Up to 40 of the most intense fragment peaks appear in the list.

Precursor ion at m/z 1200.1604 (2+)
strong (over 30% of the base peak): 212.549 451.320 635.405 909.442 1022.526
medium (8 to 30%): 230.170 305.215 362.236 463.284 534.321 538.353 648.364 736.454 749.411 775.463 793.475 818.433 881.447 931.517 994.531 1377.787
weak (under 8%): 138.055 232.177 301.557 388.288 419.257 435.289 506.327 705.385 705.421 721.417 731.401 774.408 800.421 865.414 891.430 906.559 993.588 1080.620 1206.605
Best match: [TMTpro]-GTANTC[Carbamidomethyl]IPSISSIGTPSK[TMTpro] (99%)
Elemental formula: C90[13C]14H177N23[15N]4O34S
Precursor mass error: +1.6 ppm
Bond coverage: 16 of 17
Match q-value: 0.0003
From protein: Netrin G1 (Ntng1, A0ABK0M1D2)
Protein positions: 349-366
Species: Rattus norvegicus
Observed mass: 2398.306 Da
Order taken from the database: P8-S9
Identified fragments:
| m/z | ion |
|---|---|
| 305.215 | intact tag |
| 362.236 | b1 |
| 435.289 | a2 |
| 451.320 | y1 |
| 463.284 | b2 |
| 506.327 | a3 |
| 534.321 | b3 |
| 538.353 | y2 |
| 635.405 | y3 |
| 648.364 | b4 |
| 721.417 | a5 |
| 731.401 | b5-H2O |
| 736.454 | y4 |
| 749.411 | b5 |
| 775.463 | y5-H2O |
| 793.475 | y5 |
| 881.447 | a6 |
| 891.430 | b6-H2O |
| 906.559 | y6 |
| 909.442 | b6 |
| 993.588 | y7 |
| 994.531 | a7 |
| 1022.526 | b7 |
| 1080.620 | y8 |
| 1206.605 | b9 |
| 1377.787 | y11 |

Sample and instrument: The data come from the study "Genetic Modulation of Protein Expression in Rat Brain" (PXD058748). This one is from Rattus norvegicus. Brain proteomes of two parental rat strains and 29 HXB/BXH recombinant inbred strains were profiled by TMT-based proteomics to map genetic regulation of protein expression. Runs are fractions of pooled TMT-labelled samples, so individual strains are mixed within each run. Recorded for this sample: material: whole brain. Enzymatic digestion was performed using trypsin. Run on Orbitrap Fusion, fragmented with HCD.